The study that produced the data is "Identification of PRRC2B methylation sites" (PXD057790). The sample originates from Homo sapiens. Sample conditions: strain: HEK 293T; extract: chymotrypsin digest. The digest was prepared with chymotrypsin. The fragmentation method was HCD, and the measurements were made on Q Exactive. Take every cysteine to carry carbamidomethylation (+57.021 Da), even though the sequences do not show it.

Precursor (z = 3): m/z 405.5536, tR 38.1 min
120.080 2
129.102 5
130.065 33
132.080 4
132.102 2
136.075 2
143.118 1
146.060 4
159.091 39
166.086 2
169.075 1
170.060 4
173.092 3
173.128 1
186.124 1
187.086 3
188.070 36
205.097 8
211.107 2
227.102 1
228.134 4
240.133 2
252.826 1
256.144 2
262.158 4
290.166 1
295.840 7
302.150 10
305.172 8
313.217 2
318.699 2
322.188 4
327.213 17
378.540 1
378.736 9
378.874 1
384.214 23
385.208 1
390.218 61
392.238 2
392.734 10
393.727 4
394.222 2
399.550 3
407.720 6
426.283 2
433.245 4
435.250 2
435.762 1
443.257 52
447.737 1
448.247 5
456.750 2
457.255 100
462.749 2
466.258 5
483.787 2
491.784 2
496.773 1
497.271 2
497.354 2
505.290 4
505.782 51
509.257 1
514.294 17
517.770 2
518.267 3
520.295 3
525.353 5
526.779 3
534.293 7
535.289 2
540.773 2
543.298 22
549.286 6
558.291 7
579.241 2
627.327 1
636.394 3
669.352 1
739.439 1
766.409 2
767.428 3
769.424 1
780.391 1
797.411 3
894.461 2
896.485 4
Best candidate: VQRIRMEPW (very high, 99%)
Mods: none; Formula: C54H87N17O13S; Calculated monoisotopic mass: 1213.6390 Da; Mass error: -0.0 ppm; Share of listed intensity explained: 41%; Bonds covered: 6 of 8; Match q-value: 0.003; Protein match: Small ribosomal subunit protein mS34 (MRPS34, P82930); Species: Homo sapiens; Neutral mass: 1213.639 Da; Cleavage: one end was not made by the enzyme
Labelled peaks:
159.09 → immonium W
187.09 → y1-H2O
205.10 → y1
211.11 → b2-NH3
227.10 → internal-EP
228.13 → b2
302.15 → y2
318.70 → b5-NH3++
327.21 → b5++
392.73 → b6++
399.55 → precursor-H2O+++
448.25 → b7-H2O++
457.26 → b7++
496.77 → b8-H2O++
497.27 → b8-NH3++
505.78 → b8++
549.29 → y8-H2O++
558.29 → y8++
636.39 → b5-NH3
767.43 → b6-NH3
896.49 → b7-NH3